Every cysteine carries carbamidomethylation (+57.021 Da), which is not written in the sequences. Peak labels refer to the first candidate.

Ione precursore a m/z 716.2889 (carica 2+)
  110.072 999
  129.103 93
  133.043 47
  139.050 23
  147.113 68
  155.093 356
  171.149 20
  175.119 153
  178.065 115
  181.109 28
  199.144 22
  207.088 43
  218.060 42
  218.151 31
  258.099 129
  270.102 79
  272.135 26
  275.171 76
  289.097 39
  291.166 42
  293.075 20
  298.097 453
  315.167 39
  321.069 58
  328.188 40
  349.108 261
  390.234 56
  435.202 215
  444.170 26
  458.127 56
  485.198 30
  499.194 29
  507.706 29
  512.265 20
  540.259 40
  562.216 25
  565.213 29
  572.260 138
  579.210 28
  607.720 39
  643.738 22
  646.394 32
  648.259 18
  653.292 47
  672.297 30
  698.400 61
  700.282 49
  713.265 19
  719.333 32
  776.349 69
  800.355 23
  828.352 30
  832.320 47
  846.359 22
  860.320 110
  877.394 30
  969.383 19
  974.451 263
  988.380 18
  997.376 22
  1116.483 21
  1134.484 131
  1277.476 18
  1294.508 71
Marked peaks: y1 +K at 147.113, y2 +A at 218.151, y3 +G at 275.171, y4 +C at 435.202, y5 +H at 572.260, y6 +F at 719.333, y7 +G at 776.349, y8 +T at 877.394, y9 +P at 974.451, y10 +C at 1134.484, y11 +C at 1294.508, b2 +HC at 298.097, b3 +C at 458.127, b7 at 860.320, b8 +H at 997.376, b8^2 at 499.194, b9^2 +C at 579.210, b10^2 +G at 607.720, y1-H2O at 129.103, y10-H2O at 1116.483, y11-NH3 at 1277.476, a2 at 270.102, a7 at 832.320, a8 at 969.383, int(CG) at 218.060, int(CGA) at 289.097, int(CC-CO) at 293.075, int(CC) at 321.069, int(PTGFH) at 540.259, immonium H at 110.072, immonium C(cam) at 133.043
Peptide call: HCCPTGFHCGAK
Match confidence: 99%
Next best: -
Mods: only the fixed ones | Elemental formula: C58H86N20O17S3 | Calculated monoisotopic mass: 1430.5642 Da | Precursor mass error: -0.7 ppm | Intensity explained: 64% | Cleavages seen: 11 of 11 | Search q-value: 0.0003 | Protein's organism: Canis lupus

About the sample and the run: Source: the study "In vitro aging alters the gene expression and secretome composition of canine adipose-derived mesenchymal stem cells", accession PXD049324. The sample is from Canis lupus familiaris. The sample: strain: adipose-derived mesenchymal stem cells; material: secretome (conditioned culture medium); health: healthy donor; medium: serum-free DMEM low glucose, 48 h; extract: TCA/deoxycholate protein precipitation, trypsin digest. The proteins underwent trypsin digestion. Spectrometer: Q Exactive Plus.